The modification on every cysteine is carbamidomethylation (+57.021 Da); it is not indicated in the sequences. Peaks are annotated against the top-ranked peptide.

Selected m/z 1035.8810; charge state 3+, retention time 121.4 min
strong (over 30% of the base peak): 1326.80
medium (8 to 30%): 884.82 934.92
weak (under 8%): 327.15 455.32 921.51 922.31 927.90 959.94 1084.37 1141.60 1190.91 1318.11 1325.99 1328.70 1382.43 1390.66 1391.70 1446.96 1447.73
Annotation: 1190.91 = y21^2, 884.82 = y24^3, 1390.66 = y25^2, 327.15 = b3, 455.32 = b4, 921.51 = y7-H2O
Leading candidate: NVLQPSSVDSQTAMVLVNAIVFKGLW(diox)EK (speculative, 25%)

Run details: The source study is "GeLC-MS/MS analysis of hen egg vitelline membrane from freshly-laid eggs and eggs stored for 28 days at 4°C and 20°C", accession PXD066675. Taxonomy: Gallus gallus. The study asks how the proteome of the hen egg vitelline membrane changes during 28 days of egg storage at 4 °C and at 20 °C. Membranes from freshly laid eggs and from stored eggs were pooled (six pools of four eggs per condition) and analysed by label-free GeLC-MS/MS in technical triplicate. Experimental condition: strain: Lohmann Tradition laying hens; material: egg vitelline membrane; time: 28 days storage; treatment: storage at 4 °C. The digest was prepared with trypsin. The experiment used LTQ Orbitrap Velos as its mass spectrometer. Expect fragment mass errors of up to 0.5 m/z.